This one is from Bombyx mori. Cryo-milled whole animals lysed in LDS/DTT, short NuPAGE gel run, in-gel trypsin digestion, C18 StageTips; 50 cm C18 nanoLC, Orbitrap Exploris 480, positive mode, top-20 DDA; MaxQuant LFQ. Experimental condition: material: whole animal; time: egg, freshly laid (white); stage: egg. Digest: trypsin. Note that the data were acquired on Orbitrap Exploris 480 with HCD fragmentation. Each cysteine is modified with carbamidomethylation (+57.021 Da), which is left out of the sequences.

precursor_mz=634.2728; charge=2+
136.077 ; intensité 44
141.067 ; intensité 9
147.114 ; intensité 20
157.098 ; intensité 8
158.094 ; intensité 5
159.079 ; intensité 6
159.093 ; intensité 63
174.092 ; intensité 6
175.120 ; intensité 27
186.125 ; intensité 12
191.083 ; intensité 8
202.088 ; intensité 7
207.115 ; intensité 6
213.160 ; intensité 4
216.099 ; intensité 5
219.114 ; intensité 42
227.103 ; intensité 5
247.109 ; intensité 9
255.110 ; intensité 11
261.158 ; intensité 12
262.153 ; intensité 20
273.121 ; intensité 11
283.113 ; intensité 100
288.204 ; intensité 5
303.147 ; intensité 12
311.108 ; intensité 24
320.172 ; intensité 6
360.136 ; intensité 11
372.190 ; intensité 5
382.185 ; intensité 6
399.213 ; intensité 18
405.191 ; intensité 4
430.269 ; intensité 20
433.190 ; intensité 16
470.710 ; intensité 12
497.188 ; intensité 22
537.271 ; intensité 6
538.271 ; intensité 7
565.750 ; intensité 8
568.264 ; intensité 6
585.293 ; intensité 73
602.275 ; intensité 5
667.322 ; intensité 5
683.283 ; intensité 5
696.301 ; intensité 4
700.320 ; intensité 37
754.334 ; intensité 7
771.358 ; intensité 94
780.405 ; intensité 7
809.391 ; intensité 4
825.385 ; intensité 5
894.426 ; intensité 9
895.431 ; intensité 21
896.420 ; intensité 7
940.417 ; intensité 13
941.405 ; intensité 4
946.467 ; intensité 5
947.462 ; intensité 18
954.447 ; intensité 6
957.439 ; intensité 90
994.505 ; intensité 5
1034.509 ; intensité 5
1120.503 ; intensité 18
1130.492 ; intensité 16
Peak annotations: 175.120 y1+ +R | 262.153 y2+ +S | 399.213 y3+ +H | 585.293 y4+ +W | 700.320 y5+ +D | 771.358 y6+ +A | 957.439 y7+ +W | 1120.503 y8+ +Y | 311.108 b2+ +M(ox)Y | 497.188 b3+ +W | 158.094 y1-NH3+ | 382.185 y3-NH3+ | 568.264 y4-NH3+ | 754.334 y6-NH3+ | 940.417 y7-NH3+ | 470.710 y7-NH3++ | 247.109 b2-CH4SO+ | 433.190 b3-CH4SO+ | 283.113 a2+ | 602.275 p-CH4SO++ | 136.077 imm Y | 159.093 imm W
Sequence: M(ox)YWADWHSR 0.99
Molecular formula: C58H74N16O15S; Calculated mass: 1266.5240 Da; Backbone bonds with an ion: 8 of 8; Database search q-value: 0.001; Precursor neutral mass: 1266.531 Da; Stretches of unproven order: none